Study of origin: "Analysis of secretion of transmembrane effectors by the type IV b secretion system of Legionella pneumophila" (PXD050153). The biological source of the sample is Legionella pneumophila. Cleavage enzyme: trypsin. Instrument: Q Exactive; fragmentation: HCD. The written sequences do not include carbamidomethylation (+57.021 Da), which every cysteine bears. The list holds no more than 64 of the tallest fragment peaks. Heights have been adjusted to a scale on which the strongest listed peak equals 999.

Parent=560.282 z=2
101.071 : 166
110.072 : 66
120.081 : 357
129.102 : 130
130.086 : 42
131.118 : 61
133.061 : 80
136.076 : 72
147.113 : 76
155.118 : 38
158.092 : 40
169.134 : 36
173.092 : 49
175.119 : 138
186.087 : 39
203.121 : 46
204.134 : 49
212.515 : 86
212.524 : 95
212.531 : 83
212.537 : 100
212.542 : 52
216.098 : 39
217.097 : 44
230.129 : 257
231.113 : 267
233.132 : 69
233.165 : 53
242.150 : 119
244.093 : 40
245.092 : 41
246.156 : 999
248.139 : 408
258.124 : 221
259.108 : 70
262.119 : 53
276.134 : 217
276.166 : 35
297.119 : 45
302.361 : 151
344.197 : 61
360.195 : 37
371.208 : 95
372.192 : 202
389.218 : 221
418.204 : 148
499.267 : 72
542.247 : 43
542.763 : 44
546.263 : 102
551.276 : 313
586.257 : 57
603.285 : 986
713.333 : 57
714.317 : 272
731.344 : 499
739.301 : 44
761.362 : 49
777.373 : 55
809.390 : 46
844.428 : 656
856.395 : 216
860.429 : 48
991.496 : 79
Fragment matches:
m/z 175.119: y1
m/z 246.156: y2
m/z 418.204: y4
m/z 546.263: y5
m/z 603.285: y6
m/z 731.344: y7
m/z 844.428: y8
m/z 991.496: y9
m/z 276.134: b2
m/z 389.218: b3
m/z 158.092: y1-NH3
m/z 586.257: y6-NH3
m/z 713.333: y7-H2O
m/z 714.317: y7-NH3
m/z 258.124: b2-H2O
m/z 259.108: b2-NH3
m/z 371.208: b3-H2O
m/z 372.192: b3-NH3
m/z 499.267: b4-H2O
m/z 856.395: b8-H2O
m/z 101.071: a1
m/z 248.139: a2
m/z 551.276: precursor-H2O^2+
m/z 186.087: int(QG)
m/z 242.150: int(LQ)
m/z 244.093: int(GDA)
m/z 120.081: imm F
Call: QFLQGQGDAR, 99%
Modified residues: none; Molecular formula: C47H74N16O16; Matched intensity: 72%; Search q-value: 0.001; Order taken from the database: G7-D8